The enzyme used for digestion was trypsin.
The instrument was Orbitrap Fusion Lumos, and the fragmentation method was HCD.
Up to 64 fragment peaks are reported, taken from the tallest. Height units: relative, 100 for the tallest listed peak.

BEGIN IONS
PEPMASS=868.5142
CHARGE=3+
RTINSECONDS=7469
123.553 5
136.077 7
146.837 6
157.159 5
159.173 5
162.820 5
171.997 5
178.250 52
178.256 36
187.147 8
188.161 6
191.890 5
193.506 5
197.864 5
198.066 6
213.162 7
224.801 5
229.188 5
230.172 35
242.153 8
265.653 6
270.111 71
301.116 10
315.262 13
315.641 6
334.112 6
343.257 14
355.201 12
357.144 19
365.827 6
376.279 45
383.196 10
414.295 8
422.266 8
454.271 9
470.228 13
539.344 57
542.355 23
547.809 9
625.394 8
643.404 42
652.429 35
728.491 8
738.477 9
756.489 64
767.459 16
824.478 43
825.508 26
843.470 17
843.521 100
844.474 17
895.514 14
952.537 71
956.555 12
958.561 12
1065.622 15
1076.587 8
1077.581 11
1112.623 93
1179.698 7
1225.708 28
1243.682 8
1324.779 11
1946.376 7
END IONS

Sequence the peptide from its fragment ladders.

A neutral mass of 2602.521 Da follows from the precursor at m/z 868.5142 with charge 3+.

y series (read from the C-terminus; start 19.018, water plus a proton):
y1 376.279: +357.261 = K(+229.16)
y2 539.344: +163.065 = Y
y3 652.429: +113.085 = L/I
y4 767.459: +115.030 = D
y5 824.478: +57.019 = G
y6 895.514: +71.036 = A
y7 952.537: +57.023 = G
y8 1065.622: +113.085 = L/I
End of the y ladder to MH+: 1537.91 = an open gap

Reading the b ions from the N-terminus, with a proton (1.007) as the start:
b1 343.257: +342.250 = L/I with the terminal +229.16
b2 414.295: +71.038 = A
b3 542.355: +128.060 = Q
b4 643.404: +101.049 = T
b5 756.489: +113.085 = L/I
b6 843.521: +87.032 = S
b(n) 1112.623: +269.102 = an open gap
b(n) 1225.708: +113.085 = L/I
b(n) 1324.779: +99.071 = V

Joining the ladders at b 1324.779 and y 1065.622: 214.13 = a gap consistent with L/I + T

Reading, N- to C-terminus: (+229.16)-LAQTLS<269.102>LV<214.13>LGAGDLYK(+229.16) (unresolved stretches are given as masses). L stands for leucine or isoleucine, which have the same mass.

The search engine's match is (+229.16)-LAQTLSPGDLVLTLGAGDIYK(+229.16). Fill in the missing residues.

269.102 Da is PGD, whose residues add up to 269.101.
214.13 Da is LT, whose residues add up to 214.132.
Total: 2602.499 Da calculated, 2602.521 Da from the precursor.

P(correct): 99%
Assignments:
  843.521 b6
  1112.623 b9
  270.111 internal-PGD
  952.537 y7
  756.489 b5
  539.344 y2
  376.279 y1
  824.478 y5
  643.404 b4
  652.429 y3
  230.172 whole tag
  1225.708 b10
  825.508 b6-H2O
  542.355 b3
  357.144 internal-SPGD
  767.459 y4
  1065.622 y8
  343.257 b1
  895.514 y6
  315.262 a1
  355.201 internal-LSPG
  1324.779 b11
  301.116 internal-GAGD
  383.196 internal-PGDL
  738.477 b5-H2O
  242.153 internal-LGA
  728.491 a5
  625.394 b4-H2O
  414.295 b2
  213.162 internal-LV
  136.077 imm(Y)